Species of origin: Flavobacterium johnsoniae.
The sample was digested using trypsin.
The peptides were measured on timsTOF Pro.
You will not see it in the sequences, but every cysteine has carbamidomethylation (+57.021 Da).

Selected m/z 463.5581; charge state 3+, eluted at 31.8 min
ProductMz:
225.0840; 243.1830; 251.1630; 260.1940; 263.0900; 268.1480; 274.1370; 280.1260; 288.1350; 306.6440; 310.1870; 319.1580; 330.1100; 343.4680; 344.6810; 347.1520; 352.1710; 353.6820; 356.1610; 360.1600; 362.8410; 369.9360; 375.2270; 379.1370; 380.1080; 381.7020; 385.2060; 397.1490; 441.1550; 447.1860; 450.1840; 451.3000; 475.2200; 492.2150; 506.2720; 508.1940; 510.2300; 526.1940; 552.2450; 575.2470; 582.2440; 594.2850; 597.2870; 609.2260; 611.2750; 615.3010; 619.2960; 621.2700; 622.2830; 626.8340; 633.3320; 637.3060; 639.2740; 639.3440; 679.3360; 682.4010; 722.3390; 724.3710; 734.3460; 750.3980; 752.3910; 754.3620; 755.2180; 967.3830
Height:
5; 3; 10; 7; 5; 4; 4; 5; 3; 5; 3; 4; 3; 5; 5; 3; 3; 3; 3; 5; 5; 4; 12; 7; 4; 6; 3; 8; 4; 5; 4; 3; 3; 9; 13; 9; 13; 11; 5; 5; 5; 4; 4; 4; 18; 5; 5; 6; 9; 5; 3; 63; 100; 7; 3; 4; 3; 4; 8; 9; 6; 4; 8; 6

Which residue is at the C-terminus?
That is lysine (K).

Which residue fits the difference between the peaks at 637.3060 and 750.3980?
The distance between the peaks is 113.0920, which fits the residue mass of leucine or isoleucine (L/I), 113.0841.

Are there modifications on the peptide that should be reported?
The answer is no.

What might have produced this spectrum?
IHSGDEIMMDLK - 0.99

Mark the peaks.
{"260.19": "y2 +LK", "375.23": "y3 +D", "506.27": "y4 +M", "637.31": "y5 +M", "319.16": "y5 2+", "750.40": "y6 +I", "510.23": "b5", "639.27": "b6 +E", "619.30": "y5-H2O", "492.22": "b5-H2O", "621.27": "b6-H2O", "734.35": "b7-H2O", "310.19": "a3", "263.09": "int. MM", "360.16": "int. MDL", "397.15": "int. HSGD"}

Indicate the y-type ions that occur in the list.
y2, y3, y4, y5 and y6.

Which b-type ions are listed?
b5 and b6.

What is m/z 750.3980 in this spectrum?
The signal at m/z 750.3980 corresponds to y6, namely the last 6 residues (IMMDLK), charge 1+.